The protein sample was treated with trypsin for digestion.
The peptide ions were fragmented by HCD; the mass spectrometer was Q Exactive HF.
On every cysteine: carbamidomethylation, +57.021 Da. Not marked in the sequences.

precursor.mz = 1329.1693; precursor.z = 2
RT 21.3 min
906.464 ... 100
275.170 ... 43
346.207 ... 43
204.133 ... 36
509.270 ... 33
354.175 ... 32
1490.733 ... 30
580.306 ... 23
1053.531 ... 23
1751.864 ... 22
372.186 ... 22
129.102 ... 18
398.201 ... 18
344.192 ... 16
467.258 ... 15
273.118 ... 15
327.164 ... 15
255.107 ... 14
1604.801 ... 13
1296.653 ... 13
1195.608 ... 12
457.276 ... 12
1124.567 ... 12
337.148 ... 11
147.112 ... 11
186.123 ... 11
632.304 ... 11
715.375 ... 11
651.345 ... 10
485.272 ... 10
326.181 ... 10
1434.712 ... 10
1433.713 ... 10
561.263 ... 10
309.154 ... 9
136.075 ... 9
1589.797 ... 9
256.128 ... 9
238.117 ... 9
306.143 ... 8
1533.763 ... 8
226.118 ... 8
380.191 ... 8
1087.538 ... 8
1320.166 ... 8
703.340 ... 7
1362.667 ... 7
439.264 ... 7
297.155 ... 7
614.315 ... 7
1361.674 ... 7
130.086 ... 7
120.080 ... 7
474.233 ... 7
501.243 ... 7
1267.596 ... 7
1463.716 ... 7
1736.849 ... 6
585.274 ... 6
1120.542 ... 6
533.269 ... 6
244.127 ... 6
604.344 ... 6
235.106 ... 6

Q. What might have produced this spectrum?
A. GAGSVIFTSTFVGHTAAFPGTAAYAAGK
How sure: 99%

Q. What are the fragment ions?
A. 147.112 (y1); 204.133 (y2); 275.170 (y3); 346.207 (y4); 509.270 (y5); 580.306 (y6); 651.345 (y7); 906.464 (y10); 1053.531 (y11); 1124.567 (y12); 1195.608 (y13); 1296.653 (y14); 1433.713 (y15); 1490.733 (y16); 1589.797 (y17); 273.118 (b4); 372.186 (b5); 485.272 (b6); 1361.674 (b14); 1533.763 (b16); 1604.801 (b17); 1751.864 (b18); 129.102 (y1-H2O); 130.086 (y1-NH3); 186.123 (y2-H2O); 255.107 (b4-H2O); 354.175 (b5-H2O); 467.258 (b6-H2O); 715.375 (b8-H2O); 344.192 (a5); 457.276 (a6); 1320.166 (precursor-H2O++); 226.118 (int. GSV-H2O); 235.106 (int. AY); 238.117 (int. PGT-H2O); 244.127 (int. GSV); 256.128 (int. PGT); 306.143 (int. AAY); 327.164 (int. PGTA); 398.201 (int. PGTAA); 561.263 (int. PGTAAY); 120.080 (imm F); 136.075 (imm Y); 1362.667 (b14 13C); 1434.712 (y15 13C)

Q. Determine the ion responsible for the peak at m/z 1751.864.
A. That peak, m/z 1751.864, is b18: the first 18 residues (GAGSVIFTSTFVGHTAAF), charge 1+.

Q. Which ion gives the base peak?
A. The ion y10 gives the peak at m/z 906.464; it corresponds to the last 10 residues (PGTAAYAAGK), charge 1+.